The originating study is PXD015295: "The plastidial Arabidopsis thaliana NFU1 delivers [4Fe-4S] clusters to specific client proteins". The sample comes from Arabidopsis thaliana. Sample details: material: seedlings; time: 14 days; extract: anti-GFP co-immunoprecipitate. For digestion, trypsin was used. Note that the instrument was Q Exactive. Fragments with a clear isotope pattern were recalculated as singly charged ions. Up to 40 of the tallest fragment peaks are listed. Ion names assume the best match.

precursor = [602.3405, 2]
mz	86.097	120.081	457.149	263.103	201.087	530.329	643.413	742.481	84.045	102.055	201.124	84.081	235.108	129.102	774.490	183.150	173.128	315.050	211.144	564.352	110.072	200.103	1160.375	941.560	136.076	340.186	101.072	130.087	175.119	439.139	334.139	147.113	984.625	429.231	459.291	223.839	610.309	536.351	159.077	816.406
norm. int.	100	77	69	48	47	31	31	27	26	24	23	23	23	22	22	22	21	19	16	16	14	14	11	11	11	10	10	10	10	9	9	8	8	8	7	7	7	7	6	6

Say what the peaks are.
[(147.113, "y1"), (459.291, "y4"), (530.329, "y5"), (643.413, "y6"), (742.481, "y7"), (263.103, "b2"), (334.139, "b3"), (129.102, "y1-H2O"), (130.087, "y1-NH3"), (235.108, "a2"), (200.103, "int. AQ"), (84.045, "Imm-Q-NH3"), (84.081, "Imm-K-NH3"), (86.097, "Imm-L/I"), (101.072, "Imm-Q"), (120.081, "Imm-F")]

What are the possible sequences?
FDAQVIAQALK - 0.99

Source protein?
12S seed storage protein CRC (CRC, Q96318), residues 272 to 282; the same sequence is also encoded elsewhere (other genes: 2).